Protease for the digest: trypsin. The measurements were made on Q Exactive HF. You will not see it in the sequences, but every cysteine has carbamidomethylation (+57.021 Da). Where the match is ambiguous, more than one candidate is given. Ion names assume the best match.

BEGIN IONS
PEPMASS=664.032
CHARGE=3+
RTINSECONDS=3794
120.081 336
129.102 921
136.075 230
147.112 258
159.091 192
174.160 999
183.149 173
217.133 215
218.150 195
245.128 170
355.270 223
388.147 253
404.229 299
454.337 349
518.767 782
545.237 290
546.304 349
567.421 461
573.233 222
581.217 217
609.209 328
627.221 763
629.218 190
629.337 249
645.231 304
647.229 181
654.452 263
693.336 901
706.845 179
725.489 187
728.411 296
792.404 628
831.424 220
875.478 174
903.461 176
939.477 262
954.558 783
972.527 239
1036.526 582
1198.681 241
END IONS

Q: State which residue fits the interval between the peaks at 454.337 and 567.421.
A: The residue matching the gap of 113.084 is leucine or isoleucine (L/I), residue mass 113.084.

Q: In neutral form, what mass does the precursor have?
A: 1989.074 Da, found by subtracting 1.00728 from the m/z and multiplying the difference by 3.

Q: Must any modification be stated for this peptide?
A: Yes. Modification entry: oxidation on M13.

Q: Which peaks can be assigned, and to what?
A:
m/z 147.112: y1 +K
m/z 218.150: y2 +A
m/z 404.229: y3 +W
m/z 546.304: y5 +AA
m/z 693.336: y6 +M[+15.9949]
m/z 792.404: y7 +V
m/z 939.477: y8 +F
m/z 1036.526: y9 +P
m/z 518.767: y9++
m/z 355.270: b3 +KII
m/z 454.337: b4 +V
m/z 567.421: b5 +L
m/z 654.452: b6 +S
m/z 725.489: b7 +A
m/z 954.558: b9 +ND
m/z 1198.681: b11 +PF
m/z 129.102: y1-H2O
m/z 629.337: y6-CH4SO
m/z 728.411: y7-CH4SO
m/z 875.478: y8-CH4SO
m/z 972.527: y9-CH4SO
m/z 217.133: internal PF-CO
m/z 245.128: internal PF
m/z 388.147: internal SAND
m/z 120.081: immonium F
m/z 159.091: immonium W

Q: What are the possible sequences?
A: KIIVLSANDPFVM[+15.9949]AAWAK
ID confidence: 0.99
Could also be: none

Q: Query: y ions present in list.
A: y1, y2, y3, y5, y6, y7, y8 and y9.

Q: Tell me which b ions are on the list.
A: b3, b4, b5, b6, b7, b9 and b11.

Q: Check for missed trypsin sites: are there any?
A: Yes: after K1 (1 in all).